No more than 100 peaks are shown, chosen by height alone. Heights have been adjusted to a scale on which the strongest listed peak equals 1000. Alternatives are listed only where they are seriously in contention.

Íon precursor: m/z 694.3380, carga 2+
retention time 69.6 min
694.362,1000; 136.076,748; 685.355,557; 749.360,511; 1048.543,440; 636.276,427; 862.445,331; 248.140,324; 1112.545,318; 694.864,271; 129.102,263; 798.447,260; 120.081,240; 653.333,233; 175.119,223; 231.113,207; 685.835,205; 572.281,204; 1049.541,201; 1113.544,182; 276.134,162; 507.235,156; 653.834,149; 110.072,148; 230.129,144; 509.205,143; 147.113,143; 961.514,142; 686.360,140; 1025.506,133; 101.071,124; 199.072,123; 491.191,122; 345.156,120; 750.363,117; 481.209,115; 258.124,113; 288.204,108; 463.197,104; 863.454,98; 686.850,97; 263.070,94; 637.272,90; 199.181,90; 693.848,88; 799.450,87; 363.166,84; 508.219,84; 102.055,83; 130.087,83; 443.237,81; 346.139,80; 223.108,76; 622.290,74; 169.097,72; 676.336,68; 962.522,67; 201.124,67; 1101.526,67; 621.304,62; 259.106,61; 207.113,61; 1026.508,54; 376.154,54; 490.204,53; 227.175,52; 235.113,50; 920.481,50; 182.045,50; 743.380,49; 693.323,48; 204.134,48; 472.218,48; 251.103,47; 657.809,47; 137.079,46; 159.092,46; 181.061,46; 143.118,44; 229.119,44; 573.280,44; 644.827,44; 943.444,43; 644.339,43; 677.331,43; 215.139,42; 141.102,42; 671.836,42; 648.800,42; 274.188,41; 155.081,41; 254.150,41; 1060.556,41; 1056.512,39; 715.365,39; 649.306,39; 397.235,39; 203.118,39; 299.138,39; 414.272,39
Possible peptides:
- QFSYLIENM[Oxidation]AR: 0.99
PTMs: oxidation on M9
Error: +0.9 ppm
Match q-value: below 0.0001
Protein match: Small ribosomal subunit protein uS2m (MRPS2, Q9Y399)
Position in protein: 150-160
Taxon: Homo sapiens
Order taken from the database: Q1-F2, N8-A10
Interpreted peaks:
a1	101.071
imm. E	102.055
imm. F	120.081
imm. Y	136.076
imm. Y 13C	137.079
y1	175.119
internal-LI-CO	199.181
internal-SY-CO	223.108
internal-LI	227.175
a2	248.140
internal-SY	251.103
b2-H2O	258.124
b2-NH3	259.106
b2	276.134
b3-H2O	345.156
b3-NH3	346.139
b3	363.166
y4-CH4SO	443.237
y4-NH3	490.204
y4	507.235
b4-H2O	508.219
b4-NH3	509.205
y5-CH4SO	572.281
y5-CH4SO 13C	573.280
b5-H2O	621.304
b5-NH3	622.290
y5	636.276
y6	749.360
y6 13C	750.363
y7-CH4SO	798.447
y7-CH4SO 13C	799.450
y7	862.445
y7 13C	863.454
y8-CH4SO	961.514
y8-CH4SO 13C	962.522
y8	1025.506
y8 13C	1026.508
y9-CH4SO	1048.543
y9-CH4SO 13C	1049.541
y9	1112.545
y9 13C	1113.544

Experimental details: Species: Homo sapiens. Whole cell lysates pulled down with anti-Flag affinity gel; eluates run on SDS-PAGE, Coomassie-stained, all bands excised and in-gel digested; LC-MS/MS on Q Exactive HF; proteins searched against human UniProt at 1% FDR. Digested with trypsin. Spectra were recorded on Q Exactive HF using HCD fragmentation.